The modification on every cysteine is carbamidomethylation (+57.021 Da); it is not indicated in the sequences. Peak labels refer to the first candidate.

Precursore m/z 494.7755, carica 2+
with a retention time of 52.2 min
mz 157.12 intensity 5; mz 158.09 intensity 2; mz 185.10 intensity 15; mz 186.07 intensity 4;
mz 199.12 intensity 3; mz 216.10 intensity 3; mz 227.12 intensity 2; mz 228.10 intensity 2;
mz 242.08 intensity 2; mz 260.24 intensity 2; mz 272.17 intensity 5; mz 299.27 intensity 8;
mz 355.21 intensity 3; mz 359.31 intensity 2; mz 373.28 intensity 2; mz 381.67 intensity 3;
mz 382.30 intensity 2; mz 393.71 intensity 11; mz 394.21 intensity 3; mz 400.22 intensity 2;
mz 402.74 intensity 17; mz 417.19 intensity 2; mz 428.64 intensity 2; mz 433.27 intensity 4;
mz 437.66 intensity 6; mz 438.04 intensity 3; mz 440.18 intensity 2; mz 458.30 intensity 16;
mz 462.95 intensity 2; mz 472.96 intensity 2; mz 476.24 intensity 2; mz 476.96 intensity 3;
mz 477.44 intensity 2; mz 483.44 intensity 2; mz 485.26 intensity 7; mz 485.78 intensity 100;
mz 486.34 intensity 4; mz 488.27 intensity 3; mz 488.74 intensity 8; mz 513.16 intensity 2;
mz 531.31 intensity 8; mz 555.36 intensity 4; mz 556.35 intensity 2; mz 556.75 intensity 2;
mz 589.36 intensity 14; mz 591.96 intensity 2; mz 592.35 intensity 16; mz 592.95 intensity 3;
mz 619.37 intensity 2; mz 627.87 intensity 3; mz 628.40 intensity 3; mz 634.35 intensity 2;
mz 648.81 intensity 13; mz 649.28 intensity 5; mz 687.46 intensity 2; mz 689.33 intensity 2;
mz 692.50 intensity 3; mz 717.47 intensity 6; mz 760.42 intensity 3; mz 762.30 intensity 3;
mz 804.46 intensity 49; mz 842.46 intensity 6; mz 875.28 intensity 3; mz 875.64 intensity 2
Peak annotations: y2 = 260.24 | y4 = 458.30 | y5 = 589.36 | y6 = 717.47 | y6(2+) = 359.31 | y7 = 804.46 | y7(2+) = 402.74 | b2 = 185.10 | b3 = 272.17 | b4 = 400.22 | b5 = 531.31 | b6 = 628.40 | b8 = 842.46 | y7-H2O(2+) = 393.71 | b4-H2O = 382.30 | a2 = 157.12 | p-H2O(2+) = 485.78
Suggested sequence: LASQMPTLK
Estimated confidence: very high, 99%
Also possible: nothing close
Mods: none; Error: -5.9 ppm; Matched intensity: 62%; Backbone bonds with an ion: 7 of 8; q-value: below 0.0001; From protein: AMP-dependent synthetase/ligase domain-containing protein (AB1Y20_017771, A0AB34JMP8); Species: Prymnesium parvum

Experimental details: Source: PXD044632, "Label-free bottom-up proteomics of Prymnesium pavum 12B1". organism=Prymnesium parvum. Sample details: strain: 12B1; material: lyophilized cell pellet; extract: tryptic peptides (urea/SDS lysate). Peptides were produced with trypsin as the protease. Fragmentation: CID; instrument: Orbitrap Fusion. Fragment m/z values are accurate only to about 0.5.